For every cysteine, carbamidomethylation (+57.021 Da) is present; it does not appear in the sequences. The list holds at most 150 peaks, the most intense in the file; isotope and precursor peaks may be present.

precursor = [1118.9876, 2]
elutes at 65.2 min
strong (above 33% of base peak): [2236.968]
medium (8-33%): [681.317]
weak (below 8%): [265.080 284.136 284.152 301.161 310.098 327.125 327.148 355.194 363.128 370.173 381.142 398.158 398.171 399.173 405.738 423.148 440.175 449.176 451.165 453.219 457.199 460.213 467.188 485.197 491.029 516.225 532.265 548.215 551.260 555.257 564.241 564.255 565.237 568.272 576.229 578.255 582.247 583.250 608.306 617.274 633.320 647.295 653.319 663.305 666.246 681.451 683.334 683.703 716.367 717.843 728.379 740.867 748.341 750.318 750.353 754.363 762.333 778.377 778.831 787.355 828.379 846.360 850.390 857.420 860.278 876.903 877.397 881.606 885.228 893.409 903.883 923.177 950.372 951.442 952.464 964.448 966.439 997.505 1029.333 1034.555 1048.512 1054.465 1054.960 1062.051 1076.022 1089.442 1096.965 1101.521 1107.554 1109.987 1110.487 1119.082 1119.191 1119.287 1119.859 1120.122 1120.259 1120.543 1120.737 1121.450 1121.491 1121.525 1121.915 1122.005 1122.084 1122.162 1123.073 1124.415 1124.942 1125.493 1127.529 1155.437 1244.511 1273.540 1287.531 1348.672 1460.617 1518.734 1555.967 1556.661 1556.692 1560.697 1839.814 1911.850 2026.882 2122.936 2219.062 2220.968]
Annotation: 310.098 b(3)-NH3, 327.125 b(3), 355.194 ASPV internal, 370.173 a(4), 381.142 b(4)-NH3, 398.171 b(4), 399.173 b(4) isotope, 457.199 a(5), 467.188 b(5)-H2O, 485.197 b(5), 532.265 y(4), 564.241 b(6)-H2O, 582.247 b(6), 633.320 y(5), 653.319 a(7), 663.305 b(7)-H2O, 681.317 b(7), 748.341 y(6), 778.377 b(8), 778.831 y(12)++, 828.379 y(13)++, 876.903 y(14)++, 877.397 y(14)++ isotope, 964.448 b(9), 1109.987 precursor-H2O++, 1110.487 precursor-NH3++, 1273.540 y(10), 1287.531 b(11), 1556.661 y(12), 1839.814 y(15), 2122.936 y(18), 2236.968 precursor
Potential peptides:
1) NPDASPVPWCYTTDTEVER, 0.90
Modifications: only the fixed ones
Elemental formula: C96H141N25O35S
Theoretical neutral mass: 2235.9743 Da
Intensity explained: 79%
Bond coverage: 12 of 18

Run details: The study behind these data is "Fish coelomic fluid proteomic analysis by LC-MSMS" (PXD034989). The digest was prepared with trypsin. Measured on timsTOF Pro.